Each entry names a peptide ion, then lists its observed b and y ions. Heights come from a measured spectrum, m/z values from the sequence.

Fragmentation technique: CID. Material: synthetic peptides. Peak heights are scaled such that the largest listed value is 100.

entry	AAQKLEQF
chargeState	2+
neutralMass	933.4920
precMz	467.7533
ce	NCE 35
|peak_mz|RelativeIntensity (%)|ion|
|:-:|:-:|:-:|
|863.4622|1|y7|
|792.4250|37|y6|
|769.4203|100|b7|
|664.3665|41|y5|
|641.3617|56|b6|
|536.2715|22|y4|
|512.3191|21|b5|
|432.2347|22|y7++|
|423.1874|30|y3|
|399.2350|17|b4|
|396.7162|92|y6++|
|385.2138|50|b7++|
|332.6869|2|y5++|
|321.1845|5|b6++|
|294.1448|24|y2|
|271.1401|14|b3|
|256.6632|3|b5++|
|200.1212|2|b4++|
|166.0863|38|y1|
|143.0815|8|b2|
END

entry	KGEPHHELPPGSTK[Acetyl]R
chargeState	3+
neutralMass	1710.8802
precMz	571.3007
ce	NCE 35
|peak_mz|RelativeIntensity (%)|ion|
|:-:|:-:|:-:|
|1026.5579|2|y9|
|928.4636|47|b8|
|897.5153|5|y8|
|815.3795|4|b7|
|792.3999|14|y14++|
|784.4312|30|y7|
|699.3679|7|y12++|
|687.3784|30|y6|
|686.3369|2|b6|
|590.3256|5|y5|
|582.3120|3|y10++|
|561.7881|3|b10++|
|549.2780|4|b5|
|533.3042|3|y4|
|513.2618|27|b9++|
|464.7354|46|b8++|
|449.2613|4|y8++|
|408.1934|10|b7++|
|392.7192|100|y7++|
|344.1928|10|y6++|
|343.6721|2|b6++|
|315.1663|2|b3|
END

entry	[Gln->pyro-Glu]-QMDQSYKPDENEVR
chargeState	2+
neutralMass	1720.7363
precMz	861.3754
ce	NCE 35
|peak_mz|RelativeIntensity (%)|ion|
|:-:|:-:|:-:|
|1547.6318|1|b13|
|1448.5635|7|b12|
|1319.5209|1|b11|
|1236.5854|8|y10|
|1205.4779|2|b10|
|1149.5535|14|y9|
|1076.4353|20|b9|
|986.4902|37|y8|
|961.4084|2|b8|
|774.3196|17|b13++|
|761.3424|7|y6|
|740.3392|5|y12++|
|736.2607|2|b6|
|724.7853|1|b12++|
|682.8257|25|y11++|
|646.3155|100|y5|
|618.7964|4|y10++|
|575.2804|3|y9++|
|573.1973|17|b5|
|538.7213|8|b9++|
|517.2729|17|y4|
|493.7487|3|y8++|
|486.1653|14|b4|
|403.2299|6|y3|
|358.1067|8|b3|
|274.1874|11|y2|
END

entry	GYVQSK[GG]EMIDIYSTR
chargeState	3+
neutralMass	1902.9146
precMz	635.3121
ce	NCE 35
|peak_mz|RelativeIntensity (%)|ion|
|:-:|:-:|:-:|
|1265.5830|5|b10|
|1150.5562|3|b9|
|1037.4720|11|b8|
|998.4976|2|y8|
|923.9538|2|y14++|
|906.4316|8|b7|
|867.4570|14|y7|
|865.4087|2|b14++|
|842.4222|29|y13++|
|814.8849|6|b13++|
|792.8879|23|y12++|
|777.3890|10|b6|
|771.3689|20|b12++|
|754.3730|74|y6|
|728.8586|43|y11++|
|689.8372|32|b11++|
|685.3427|17|y10++|
|639.3461|3|y5|
|575.7817|37|b9++|
|564.2737|6|y9++|
|535.2511|6|b5|
|526.2620|100|y4|
|519.2397|11|b8++|
|499.7524|9|y8++|
|453.7194|3|b7++|
|448.2191|8|b4|
|434.2322|8|y7++|
|389.1981|1|b6++|
|377.6901|2|y6++|
|363.1987|27|y3|
|320.1605|15|b3|
|276.1666|6|y2|
|221.0921|9|b2|
END

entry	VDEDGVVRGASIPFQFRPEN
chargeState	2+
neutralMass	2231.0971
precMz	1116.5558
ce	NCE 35
|peak_mz|RelativeIntensity (%)|ion|
|:-:|:-:|:-:|
|1570.7860|3|b15|
|1442.7274|1|b14|
|1362.6801|9|y12|
|1234.6215|3|y10|
|1198.6062|12|b12|
|1147.5895|1|y9|
|1085.5222|5|b11|
|1067.0216|1|y19++|
|1050.5291|29|b19++|
|1034.5054|12|y8|
|1009.5081|68|y18++|
|998.4902|3|b10|
|986.0078|6|b18++|
|944.9869|12|y17++|
|937.4526|17|y7|
|927.4531|4|b9|
|887.4734|100|y16++|
|870.4316|8|b8|
END

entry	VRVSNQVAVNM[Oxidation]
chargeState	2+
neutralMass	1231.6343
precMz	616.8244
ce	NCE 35
|peak_mz|RelativeIntensity (%)|ion|
|:-:|:-:|:-:|
|1067.5956|17|b10|
|977.4720|4|y9|
|953.5527|100|b9|
|878.4036|1|y8|
|854.4843|45|b8|
|791.3716|2|y7|
|783.4471|52|b7|
|684.3787|10|b6|
|677.3287|3|y6|
|556.3202|4|b5|
|549.2701|11|y5|
|534.3015|13|b10++|
|477.2800|3|b9++|
|450.2017|32|y4|
|442.2773|3|b4|
|427.7458|4|b8++|
|379.1646|22|y3|
|355.2452|1|b3|
|280.0962|58|y2|
|256.1768|3|b2|
END

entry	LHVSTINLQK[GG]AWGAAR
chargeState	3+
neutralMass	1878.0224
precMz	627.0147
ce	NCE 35
|peak_mz|RelativeIntensity (%)|ion|
|:-:|:-:|:-:|
|1114.6116|2|y9|
|1006.5680|10|b9|
|1001.5275|5|y8|
|883.4764|2|y15++|
|878.5094|9|b8|
|873.4689|16|y7|
|852.9626|5|b15++|
|817.4441|4|b14++|
|814.9470|100|y14++|
|781.9255|2|b13++|
|765.4254|40|b7|
|753.4148|13|b12++|
|721.8968|6|y12++|
|671.3729|6|y11++|
|660.3751|8|b11++|
|651.3824|7|b6|
|631.3311|5|y6|
|614.8309|25|y10++|
|560.2939|32|y5|
|557.8094|6|y9++|
|538.2984|4|b5|
|503.7876|3|b9++|
|501.2674|5|y8++|
|439.7584|2|b8++|
|437.2507|7|b4|
|383.2163|1|b7++|
|374.2146|22|y4|
|350.2187|13|b3|
|317.1932|4|y3|
|251.1503|27|b2|
|246.1561|3|y2|
END

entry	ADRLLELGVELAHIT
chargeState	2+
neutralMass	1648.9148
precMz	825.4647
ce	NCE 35
|peak_mz|RelativeIntensity (%)|ion|
|:-:|:-:|:-:|
|1417.7798|2|b13|
|1280.7208|35|b12|
|1209.6837|8|b11|
|1096.5997|10|b10|
|1081.5887|1|y10|
|967.5571|6|b9|
|952.5462|4|y9|
|839.4622|2|y8|
|811.4672|5|b7|
|765.9355|84|b14++|
|732.4327|10|y13++|
|709.3936|100|b13++|
|698.3832|7|b6|
|683.3723|3|y6|
|640.8641|3|b12++|
|605.3455|3|b11++|
|569.3406|2|b5|
|554.3297|2|y5|
|548.8035|3|b10++|
|441.2456|2|y4|
|370.2085|4|y3|
END

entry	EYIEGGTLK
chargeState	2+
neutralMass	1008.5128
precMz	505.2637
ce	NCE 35
|peak_mz|RelativeIntensity (%)|ion|
|:-:|:-:|:-:|
|717.4141|16|y7|
|604.3301|79|y6|
|535.2399|1|b4|
|475.2875|100|y5|
|418.2660|9|y4|
|406.1973|3|b3|
|361.2445|9|y3|
|359.2107|31|y7++|
|293.1132|5|b2|
|260.1969|3|y2|
|147.1128|1|y1|
END